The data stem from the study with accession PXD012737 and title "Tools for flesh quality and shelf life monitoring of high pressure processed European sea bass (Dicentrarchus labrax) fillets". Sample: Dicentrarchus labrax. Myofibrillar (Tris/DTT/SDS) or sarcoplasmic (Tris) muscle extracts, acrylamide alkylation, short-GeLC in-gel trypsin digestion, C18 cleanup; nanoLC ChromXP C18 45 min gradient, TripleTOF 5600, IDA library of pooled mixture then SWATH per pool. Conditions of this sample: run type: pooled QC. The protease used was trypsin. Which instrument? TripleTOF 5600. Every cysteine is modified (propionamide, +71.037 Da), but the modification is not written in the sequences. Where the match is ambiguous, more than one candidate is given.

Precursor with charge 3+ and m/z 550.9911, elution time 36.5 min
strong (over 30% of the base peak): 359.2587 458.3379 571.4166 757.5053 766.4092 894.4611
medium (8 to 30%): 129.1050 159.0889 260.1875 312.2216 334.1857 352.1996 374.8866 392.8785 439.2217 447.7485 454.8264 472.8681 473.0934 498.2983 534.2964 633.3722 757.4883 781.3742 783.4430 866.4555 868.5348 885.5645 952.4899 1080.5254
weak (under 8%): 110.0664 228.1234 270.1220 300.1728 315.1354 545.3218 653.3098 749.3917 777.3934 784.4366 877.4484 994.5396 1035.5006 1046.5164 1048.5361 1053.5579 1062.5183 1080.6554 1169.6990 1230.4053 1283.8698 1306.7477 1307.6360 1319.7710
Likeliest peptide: LTHLSVDQWLVVLK
Estimated confidence: fairly confident, 90%
Theoretical neutral mass: 1649.9505 Da; Explained intensity: 63%; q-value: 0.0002; Measured neutral mass: 1649.951 Da; Residues whose order the peaks leave open: L1-H3, L4-D7, V12-K14
Peaks accounted for: 159.0889 = imm. W, 300.1728 = int. WL, 334.1857 = b3-H2O, 352.1996 = b3, 359.2587 = y3, 439.2217 = b8-NH3++, 458.3379 = y4, 534.2964 = b5-H2O, 545.3218 = precursor-NH3+++, 571.4166 = y5, 633.3722 = b6-H2O, 757.5053 = y6, 766.4092 = b7, 868.5348 = y7-NH3, 877.4484 = b8-NH3, 885.5645 = y7, 894.4611 = b8, 1062.5183 = b9-H2O